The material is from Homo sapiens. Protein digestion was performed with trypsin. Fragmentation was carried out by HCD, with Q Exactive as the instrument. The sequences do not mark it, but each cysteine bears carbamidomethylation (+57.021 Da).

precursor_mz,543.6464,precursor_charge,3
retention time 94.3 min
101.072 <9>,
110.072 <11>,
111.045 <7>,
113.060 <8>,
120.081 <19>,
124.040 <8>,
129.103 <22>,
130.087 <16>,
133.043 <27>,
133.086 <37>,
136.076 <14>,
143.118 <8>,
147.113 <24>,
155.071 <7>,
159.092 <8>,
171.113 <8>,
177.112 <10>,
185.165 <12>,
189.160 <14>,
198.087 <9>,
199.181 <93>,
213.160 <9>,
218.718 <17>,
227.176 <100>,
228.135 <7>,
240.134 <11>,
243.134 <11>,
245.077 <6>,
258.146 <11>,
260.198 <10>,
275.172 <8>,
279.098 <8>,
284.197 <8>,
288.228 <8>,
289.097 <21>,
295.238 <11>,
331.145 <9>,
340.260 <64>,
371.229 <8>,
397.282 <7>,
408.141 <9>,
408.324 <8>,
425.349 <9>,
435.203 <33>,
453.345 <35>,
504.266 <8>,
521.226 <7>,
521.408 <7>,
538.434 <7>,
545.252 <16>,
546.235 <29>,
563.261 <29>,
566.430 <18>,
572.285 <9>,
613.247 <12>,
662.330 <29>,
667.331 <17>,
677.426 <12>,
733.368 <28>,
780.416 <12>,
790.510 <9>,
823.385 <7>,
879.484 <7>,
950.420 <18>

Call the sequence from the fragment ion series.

Precursor: m/z 543.6464; charge: 3+; neutral mass: 1627.917 Da.

y ions read from the C-terminal end; the starting point is water plus a proton (19.018):
y1 147.113: +128.095 = K
y2 275.172: +128.059 = Q
y3 435.203: +160.031 = C(+57.02)
y4 563.261: +128.058 = Q
y5 662.330: +99.069 = V
y6 733.368: +71.038 = A
y8 950.420: +217.052 = a gap that could be C(+57.02) + G
Gap between the last y ion and the whole peptide (MH+): 678.50 = an unread stretch

b series from the N-terminal end, starting value H+ (1.007):
b2 227.176: +226.169 = maybe L/I + L/I
b3 340.260: +113.084 = L/I
b4 453.345: +113.085 = L/I
b5 566.430: +113.085 = L/I

From b 566.430, y 950.420 and the neutral mass: 113.08 = L/I

Combined: <226.169>LLLL<217.052>AVQCQK. These steps give only the mass of each gap. L = Leu or Ile.

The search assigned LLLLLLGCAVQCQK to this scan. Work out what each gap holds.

226.169 Da is LL, whose residues add up to 226.168.
217.052 Da is GC[Carbamidomethyl], whose residues add up to 217.052.
Its calculated mass is 1627.915 Da, and the precursor gives 1627.917.

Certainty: 0.99
Assignments: 147.11: y(1), 275.17: y(2), 435.20: y(3), 563.26: y(4), 662.33: y(5), 733.37: y(6), 950.42: y(8), 227.18: b(2), 340.26: b(3), 453.35: b(4), 566.43: b(5), 129.10: y(1)-H2O, 130.09: y(1)-NH3, 258.15: y(2)-NH3, 545.25: y(4)-H2O, 546.24: y(4)-NH3, 199.18: a(2), 425.35: a(4), 538.43: a(5), 143.12: internal-LG-CO, 171.11: internal-LG, 228.14: internal-VQ, 284.20: internal-LLG, 289.10: internal-QC, 331.15: internal-LGC, 397.28: internal-LLLG, 101.07: immonium Q, 133.04: immonium C(cam)
Looks chimeric with: GM[Oxidation]GGAFVLVLYDEIK (3+, m/z 543.29): 260.20: y(2), 504.27: y(4), 667.33: y(5), 780.42: y(6), 879.48: y(7)